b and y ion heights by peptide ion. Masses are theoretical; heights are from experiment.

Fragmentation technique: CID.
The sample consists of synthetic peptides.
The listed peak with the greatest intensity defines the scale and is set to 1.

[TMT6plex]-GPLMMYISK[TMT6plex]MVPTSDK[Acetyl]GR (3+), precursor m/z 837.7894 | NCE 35
{1589.888, 0.02} (y12)|{1476.804, 0.03} (y11)|{1389.772, 0.01} (y10)|
{1169.125, 0.15} (b17^2)|{1140.614, 0.06} (b16^2)|{1122.589, 0.04} (b8)|
{1113.088, 0.12} (y17^2)|{1064.562, 0.06} (y16^2)|{1055.561, 0.76} (b15^2)|
{1035.557, 0.12} (b7)|{1032.514, 0.14} (y9)|{1008.020, 0.08} (y15^2)|
{998.048, 0.03} (b14^2)|{954.532, 0.06} (b13^2)|{942.500, 0.12} (y14^2)|
{922.473, 0.11} (b6)|{904.008, 0.06} (b12^2)|{901.474, 0.14} (y8)|
{876.979, 0.12} (y13^2)|{855.482, 0.78} (b11^2)|{805.947, 1.00} (b10^2)|
{802.405, 0.70} (y7)|{795.448, 0.19} (y12^2)|{759.409, 0.14} (b5)|
{740.427, 0.39} (b9^2)|{738.906, 0.18} (y11^2)|{705.353, 0.05} (y6)|
{695.390, 0.08} (y10^2)|{628.369, 0.15} (b4)|{604.305, 0.03} (y5)|
{517.273, 0.03} (y4)|{516.761, 0.02} (y9^2)|{497.328, 0.15} (b3)|
{402.246, 0.34} (y3)|{401.706, 0.03} (y7^2)|{287.192, 0.03} (b1)

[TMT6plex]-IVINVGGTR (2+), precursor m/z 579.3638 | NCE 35
{983.609, 0.17} (b8)|{882.561, 0.14} (b7)|{825.540, 0.20} (b6)|
{815.473, 1.00} (y8)|{768.518, 0.32} (b5)|{716.405, 0.38} (y7)|
{669.450, 0.36} (b4)|{603.321, 0.20} (y6)|{555.407, 0.25} (b3)|
{489.278, 0.08} (y5)|{442.323, 0.42} (b2)|{390.210, 0.10} (y4)|
{343.254, 0.60} (b1)|{333.188, 0.02} (y3)|{175.119, 0.06} (y1)

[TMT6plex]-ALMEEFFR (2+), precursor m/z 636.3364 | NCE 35
{1097.554, 0.30} (b7)|{971.466, 0.35} (y7)|{950.485, 0.54} (b6)|
{858.381, 0.27} (y6)|{803.417, 1.00} (b5)|{727.341, 0.11} (y5)|
{674.374, 0.64} (b4)|{598.298, 0.61} (y4)|{545.332, 0.22} (b3)|
{469.256, 0.68} (y3)|{414.291, 0.24} (b2)|{322.187, 0.04} (y2)|
{301.207, 0.23} (b1)

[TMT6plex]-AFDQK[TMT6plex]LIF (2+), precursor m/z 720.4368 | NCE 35
{1139.666, 0.09} (y7)|{992.598, 0.07} (y6)|{877.571, 0.45} (y5)|
{749.512, 0.04} (y4)|{691.361, 0.04} (b4)|{637.897, 0.87} (b7^2)|
{581.355, 1.00} (b6^2)|{563.303, 0.67} (b3)|{524.813, 0.26} (b5^2)|
{448.276, 0.05} (b2)|{301.207, 0.06} (b1)

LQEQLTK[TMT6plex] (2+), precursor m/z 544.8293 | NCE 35
{847.509, 0.62} (y5)|{718.466, 0.26} (y4)|{713.383, 0.26} (b6)|
{612.335, 0.41} (b5)|{590.407, 0.30} (y3)|{499.251, 0.23} (b4)|
{488.287, 0.12} (y6^2)|{477.323, 1.00} (y2)|{424.258, 0.08} (y5^2)|
{376.276, 0.77} (y1)|{371.193, 0.22} (b3)|{359.737, 0.02} (y4^2)|
{242.150, 0.29} (b2)

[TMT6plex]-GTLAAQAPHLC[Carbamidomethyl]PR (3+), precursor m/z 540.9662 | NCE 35
{1049.531, 0.01} (y9)|{978.494, 0.02} (y8)|{939.546, 0.01} (b8)|
{850.435, 0.21} (y7)|{842.493, 0.54} (b7)|{779.398, 1.00} (y6)|
{771.456, 0.30} (b6)|{723.890, 0.23} (b12^2)|{682.345, 0.22} (y5)|
{675.364, 0.14} (b11^2)|{667.854, 0.24} (y12^2)|{643.398, 0.29} (b5)|
{617.330, 0.06} (y11^2)|{595.348, 0.10} (b10^2)|{572.361, 0.76} (b4)|
{545.286, 0.29} (y4)|{525.269, 0.60} (y9^2)|{501.323, 0.32} (b3)|
{489.751, 0.10} (y8^2)|{432.202, 0.25} (y3)|{425.721, 0.22} (y7^2)|
{390.203, 0.77} (y6^2)|{388.239, 0.04} (b2)|{341.676, 0.42} (y5^2)|
{287.192, 0.07} (b1)|{273.147, 0.03} (y4^2)|{272.172, 0.09} (y2)|
{175.119, 0.08} (y1)

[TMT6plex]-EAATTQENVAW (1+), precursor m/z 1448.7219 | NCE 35
{1244.632, 0.87} (b10)|{1173.595, 1.00} (b9)|{1090.516, 0.02} (y10)|
{1074.526, 0.68} (b8)|{1019.479, 0.02} (y9)|{960.484, 0.48} (b7)|
{831.441, 0.26} (b6)|{703.382, 0.17} (b5)|{602.335, 0.17} (b4)|
{501.287, 0.20} (b3)|{430.250, 0.10} (b2)

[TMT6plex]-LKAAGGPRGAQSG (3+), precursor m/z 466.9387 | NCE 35
{786.385, 0.11} (y9)|{729.364, 0.02} (y8)|{727.466, 0.01} (b6)|
{672.342, 0.04} (y7)|{670.445, 0.02} (b5)|{662.388, 0.01} (b12^2)|
{618.872, 1.00} (b11^2)|{613.423, 0.04} (b4)|{554.843, 0.12} (b10^2)|
{542.386, 0.08} (b3)|{528.781, 0.05} (y12^2)|{519.325, 0.01} (b9^2)|
{490.814, 0.02} (b8^2)|{471.349, 0.05} (b2)|{429.215, 0.08} (y10^2)|
{419.188, 0.01} (y5)|{412.763, 0.16} (b7^2)|{393.696, 0.04} (y9^2)|
{365.186, 0.04} (y8^2)|{364.237, 0.06} (b6^2)|{336.675, 0.02} (y7^2)|
{335.726, 0.02} (b5^2)|{307.215, 0.09} (b4^2)|{271.697, 0.04} (b3^2)|
{163.071, 0.06} (y2)

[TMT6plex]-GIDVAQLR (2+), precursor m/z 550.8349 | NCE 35
{926.551, 0.19} (b7)|{814.478, 0.10} (y7)|{813.467, 0.32} (b6)|
{701.394, 0.09} (y6)|{685.408, 0.16} (b5)|{614.371, 0.20} (b4)|
{586.367, 0.97} (y5)|{515.303, 1.00} (b3)|{487.299, 0.04} (y4)|
{416.262, 0.03} (y3)|{407.743, 0.02} (y7^2)|{400.276, 0.06} (b2)|
{288.203, 0.03} (y2)|{287.192, 0.04} (b1)|{175.119, 0.08} (y1)